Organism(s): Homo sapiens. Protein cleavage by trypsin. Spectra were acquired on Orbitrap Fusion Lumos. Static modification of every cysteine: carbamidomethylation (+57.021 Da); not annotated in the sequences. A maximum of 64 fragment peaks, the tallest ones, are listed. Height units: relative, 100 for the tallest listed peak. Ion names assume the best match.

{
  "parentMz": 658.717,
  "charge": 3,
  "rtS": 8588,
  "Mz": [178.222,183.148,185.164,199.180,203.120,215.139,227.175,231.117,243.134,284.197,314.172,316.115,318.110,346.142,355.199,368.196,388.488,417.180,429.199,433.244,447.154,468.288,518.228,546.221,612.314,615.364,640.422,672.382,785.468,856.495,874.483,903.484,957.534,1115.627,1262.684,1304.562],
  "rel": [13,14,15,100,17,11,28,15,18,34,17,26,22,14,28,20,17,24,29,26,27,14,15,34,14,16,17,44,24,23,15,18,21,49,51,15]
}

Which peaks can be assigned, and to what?
468.288  y4
615.364  y5 +F
672.382  y6 +G
785.468  y7 +L
856.495  y8 +A
957.534  y9 +T
1115.627  y11 +SA
1262.684  y12 +F
874.483  y17 2+
227.175  b2 +LI
284.197  b3 +G
199.180  a2
215.139  int LT

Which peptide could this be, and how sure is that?
LIGLTTIFSATALGFLAHK
P(correct): 0.99

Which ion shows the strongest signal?
Peak at m/z 199.180, assigned a2: the first 2 residues (LI), charge 1+, minus CO.

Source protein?
Amine oxidase [flavin-containing] B (MAOB, P27338), residues 495 to 513.